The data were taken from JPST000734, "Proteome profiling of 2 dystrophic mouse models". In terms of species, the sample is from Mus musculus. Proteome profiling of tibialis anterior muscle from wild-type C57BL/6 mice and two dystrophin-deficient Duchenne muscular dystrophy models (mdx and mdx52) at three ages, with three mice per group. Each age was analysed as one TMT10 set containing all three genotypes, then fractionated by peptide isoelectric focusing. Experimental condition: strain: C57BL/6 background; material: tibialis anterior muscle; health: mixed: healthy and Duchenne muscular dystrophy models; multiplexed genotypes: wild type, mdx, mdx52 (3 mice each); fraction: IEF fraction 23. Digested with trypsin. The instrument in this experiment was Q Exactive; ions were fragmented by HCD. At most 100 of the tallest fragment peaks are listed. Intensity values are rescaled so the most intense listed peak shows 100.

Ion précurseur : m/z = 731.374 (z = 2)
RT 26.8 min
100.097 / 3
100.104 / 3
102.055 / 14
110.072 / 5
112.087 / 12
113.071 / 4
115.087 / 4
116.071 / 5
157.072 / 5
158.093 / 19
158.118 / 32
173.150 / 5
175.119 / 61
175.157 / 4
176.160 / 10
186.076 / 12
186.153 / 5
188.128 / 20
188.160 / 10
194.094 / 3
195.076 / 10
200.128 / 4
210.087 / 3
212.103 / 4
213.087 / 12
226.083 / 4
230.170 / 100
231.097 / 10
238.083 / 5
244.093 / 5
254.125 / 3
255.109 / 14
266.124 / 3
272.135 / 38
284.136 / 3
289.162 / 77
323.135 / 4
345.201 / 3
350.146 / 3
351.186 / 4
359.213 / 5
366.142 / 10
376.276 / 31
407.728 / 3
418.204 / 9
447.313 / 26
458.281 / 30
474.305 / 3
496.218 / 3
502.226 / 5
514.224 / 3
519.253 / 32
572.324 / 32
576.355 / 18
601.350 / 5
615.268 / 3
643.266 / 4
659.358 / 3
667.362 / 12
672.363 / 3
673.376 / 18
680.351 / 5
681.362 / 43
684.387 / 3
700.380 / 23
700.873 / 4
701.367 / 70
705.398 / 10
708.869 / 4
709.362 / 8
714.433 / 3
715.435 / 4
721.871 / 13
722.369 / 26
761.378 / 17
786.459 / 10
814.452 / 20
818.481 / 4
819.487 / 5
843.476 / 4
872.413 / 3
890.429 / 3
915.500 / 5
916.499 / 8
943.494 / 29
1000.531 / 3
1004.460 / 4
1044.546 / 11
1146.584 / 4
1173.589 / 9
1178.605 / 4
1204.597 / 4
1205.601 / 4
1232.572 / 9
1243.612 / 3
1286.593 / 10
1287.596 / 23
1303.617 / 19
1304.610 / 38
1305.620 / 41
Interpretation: [+229.1629]-K[+100.0160]NELETENR
Estimated probability: 90%
Modified residues: a TMT 6/10/11-plex tag on the N-terminus and succinylation on K1 | Elemental formula: C57[13C]4H101N16[15N]O24 | Monoisotopic mass: 1460.7310 Da | Explained intensity: 50% | Cleavages seen: 8 of 8 | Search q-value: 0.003 | Source protein: Protein Hook homolog 3 (Hook3, Q8BUK6) | Position in protein: 503-511 | Neutral mass: 1460.733 Da
Assigned peaks: 175.12 [y_1+] | 289.16 [y_2+] | 418.20 [y_3+] | 519.25 [y_4+] | 761.38 [y_6+] | 890.43 [y_7+] | 1004.46 [y_8+] | 458.28 [b_1+] | 572.32 [b_2+] | 701.37 [b_3+] | 814.45 [b_4+] | 407.73 [b_4++] | 943.49 [b_5+] | 1044.55 [b_6+] | 1173.59 [b_7+] | 158.09 [y_1-NH3+] | 272.14 [y_2-NH3+] | 502.23 [y_4-NH3+] | 872.41 [y_7-H2O+] | 673.38 [a_3+] | 786.46 [a_4+] | 915.50 [a_5+] | 722.37 [prec-H2O++] | 102.06 [immonium E] | 112.09 [immonium R-NH3] | 230.17 [whole tag]